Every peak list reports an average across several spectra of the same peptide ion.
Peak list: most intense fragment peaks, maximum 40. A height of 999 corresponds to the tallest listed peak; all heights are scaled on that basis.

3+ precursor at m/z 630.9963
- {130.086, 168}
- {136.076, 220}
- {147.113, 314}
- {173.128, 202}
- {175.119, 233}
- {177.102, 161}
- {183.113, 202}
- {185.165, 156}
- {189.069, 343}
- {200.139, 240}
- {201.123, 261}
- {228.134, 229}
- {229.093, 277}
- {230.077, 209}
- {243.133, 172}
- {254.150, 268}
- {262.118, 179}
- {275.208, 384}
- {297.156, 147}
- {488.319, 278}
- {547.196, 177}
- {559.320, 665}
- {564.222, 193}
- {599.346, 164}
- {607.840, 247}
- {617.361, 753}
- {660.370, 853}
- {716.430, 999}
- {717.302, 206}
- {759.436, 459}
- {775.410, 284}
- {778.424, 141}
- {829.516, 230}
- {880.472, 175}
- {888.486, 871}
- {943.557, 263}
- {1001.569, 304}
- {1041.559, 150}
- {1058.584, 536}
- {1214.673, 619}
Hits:
#1 MGFNNLGVDNLVENVKK	0.99
Modifications: none
Chemical formula: C82H135N23O26S
Taxon: Escherichia coli
Residues the ladder does not order: G7-V8, N14-V15
Interpreted peaks: 147.113 (y1), 275.208 (y2), 488.319 (y4), 617.361 (y5), 716.430 (y6), 829.516 (y7), 943.557 (y8), 1058.584 (y9), 1214.673 (y11), 607.840 (y11²⁺), 778.424 (y14²⁺), 880.472 (y16²⁺), 189.069 (b2), 564.222 (b5), 130.086 (y1-NH3), 599.346 (y5-H2O), 1041.559 (y9-NH3), 547.196 (b5-NH3), 717.302 (b7-NH3), 200.139 (internal NL-CO), 228.134 (internal NL), 229.093 (internal NN), 230.077 (internal DN), 262.118 (internal FN)

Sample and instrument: Source species: Escherichia coli. Precursor fragmentation: HCD.